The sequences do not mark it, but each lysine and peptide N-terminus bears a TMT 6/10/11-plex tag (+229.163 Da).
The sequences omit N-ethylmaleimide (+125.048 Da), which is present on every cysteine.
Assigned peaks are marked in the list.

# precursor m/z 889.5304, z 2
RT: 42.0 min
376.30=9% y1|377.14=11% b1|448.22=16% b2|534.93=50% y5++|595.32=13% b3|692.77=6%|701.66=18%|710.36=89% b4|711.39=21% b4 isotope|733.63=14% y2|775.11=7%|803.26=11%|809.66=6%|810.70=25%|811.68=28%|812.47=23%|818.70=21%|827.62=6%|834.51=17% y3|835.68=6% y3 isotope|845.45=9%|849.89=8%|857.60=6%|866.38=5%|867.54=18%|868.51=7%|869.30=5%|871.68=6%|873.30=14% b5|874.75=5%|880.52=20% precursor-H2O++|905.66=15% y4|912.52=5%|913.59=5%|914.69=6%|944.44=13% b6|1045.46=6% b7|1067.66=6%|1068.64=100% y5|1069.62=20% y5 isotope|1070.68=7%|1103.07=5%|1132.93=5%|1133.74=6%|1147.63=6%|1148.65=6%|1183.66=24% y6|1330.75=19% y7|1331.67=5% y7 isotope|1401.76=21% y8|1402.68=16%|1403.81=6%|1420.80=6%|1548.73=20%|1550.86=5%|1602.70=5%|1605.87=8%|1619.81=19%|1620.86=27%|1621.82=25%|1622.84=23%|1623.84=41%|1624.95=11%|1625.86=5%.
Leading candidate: FAFDYATKK (99%)
Modified residues: only the fixed ones; Formula: C77[13C]12H135N14[15N]3O20; Matched intensity: 51%; Taxon: Mus musculus; Stretches of unproven order: none

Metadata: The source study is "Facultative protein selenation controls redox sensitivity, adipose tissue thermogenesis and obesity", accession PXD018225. Taxon: Mus musculus. Proteins were proteolysed with trypsin. Fragment spectra were generated by CID and measured on LTQ Orbitrap Velos. MS2 resolution: low (0.5 m/z tolerance).